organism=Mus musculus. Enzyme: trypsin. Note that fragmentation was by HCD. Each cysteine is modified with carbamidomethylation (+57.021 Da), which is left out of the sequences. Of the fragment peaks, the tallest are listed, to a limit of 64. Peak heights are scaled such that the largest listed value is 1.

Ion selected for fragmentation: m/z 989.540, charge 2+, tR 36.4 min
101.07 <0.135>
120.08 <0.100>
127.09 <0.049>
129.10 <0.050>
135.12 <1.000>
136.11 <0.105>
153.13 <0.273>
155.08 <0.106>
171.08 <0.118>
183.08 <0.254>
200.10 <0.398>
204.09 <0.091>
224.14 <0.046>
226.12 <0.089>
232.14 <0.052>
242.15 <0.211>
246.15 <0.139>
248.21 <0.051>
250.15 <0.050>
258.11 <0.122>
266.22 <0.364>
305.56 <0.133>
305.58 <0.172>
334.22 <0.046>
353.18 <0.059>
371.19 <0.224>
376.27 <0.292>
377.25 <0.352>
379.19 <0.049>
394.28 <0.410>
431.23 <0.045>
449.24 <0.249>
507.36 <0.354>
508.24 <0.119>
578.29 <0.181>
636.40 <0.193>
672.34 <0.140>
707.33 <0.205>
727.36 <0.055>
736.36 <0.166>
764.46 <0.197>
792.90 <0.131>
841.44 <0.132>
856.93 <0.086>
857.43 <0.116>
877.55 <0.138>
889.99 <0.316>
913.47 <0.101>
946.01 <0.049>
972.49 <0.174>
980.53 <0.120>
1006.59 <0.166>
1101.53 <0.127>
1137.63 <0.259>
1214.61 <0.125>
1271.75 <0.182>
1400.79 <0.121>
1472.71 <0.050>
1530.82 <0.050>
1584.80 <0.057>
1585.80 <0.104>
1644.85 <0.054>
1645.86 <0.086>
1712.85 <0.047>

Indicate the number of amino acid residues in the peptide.
It contains 16 residues.

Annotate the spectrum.
- 153.13: y1+ +K(+6)
- 266.22: y2+ +L
- 394.28: y3+ +Q
- 507.36: y4+ +I
- 636.40: y5+ +E
- 764.46: y6+ +Q
- 877.55: y7+ +I
- 1006.59: y8+ +E
- 1137.63: y9+ +M
- 1271.75: y10+ +K(+6)
- 1400.79: y11+ +E
- 1644.85: y13+ +DE
- 889.99: y14++ +K(+6)
- 200.10: b2+ +AQ
- 334.22: b3+ +K(+6)
- 449.24: b4+ +D
- 578.29: b5+ +E
- 707.33: b6+ +E
- 841.44: b7+ +K(+6)
- 972.49: b8+ +M
- 1101.53: b9+ +E
- 1214.61: b10+ +I
- 736.36: b12++ +QE
- 1584.80: b13+ +I
- 792.90: b13++
- 1712.85: b14+ +Q
- 856.93: b14++
- 913.47: b15++ +L
- 135.12: y1-H2O+
- 136.11: y1-NH3+
- 248.21: y2-H2O+
- 376.27: y3-H2O+
- 377.25: y3-NH3+
- 183.08: b2-NH3+
- 431.23: b4-H2O+
- 727.36: b12-H2O++
- 980.53: p-H2O++
- 242.15: int IQ
- 250.15: int K(+6)D
- 258.11: int QE
- 353.18: int EIQ-H2O
- 371.19: int EIQ
- 379.19: int K(+6)DE
- 508.24: int K(+6)DEE
- 101.07: imm(Q)
- 857.43: b14++ isotope
- 1585.80: b13+ isotope
- 1645.86: y13+ isotope

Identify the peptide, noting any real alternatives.
AQK(+6)DEEK(+6)MEIQEIQLK(+6)
Assignment confidence: confident

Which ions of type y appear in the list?
y1, y2, y3, y4, y5, y6, y7, y8, y9, y10, y11, y13 and y14.

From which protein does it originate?
Tropomyosin alpha-1 chain (Tpm1, P58771), residues 134 to 149.

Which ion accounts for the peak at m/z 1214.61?
mz=1214.61; ion=b10+; description=the first 10 residues (AQKDEEKMEI), charge 1+

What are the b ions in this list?
b2, b3, b4, b5, b6, b7, b8, b9, b10, b12, b13, b14 and b15.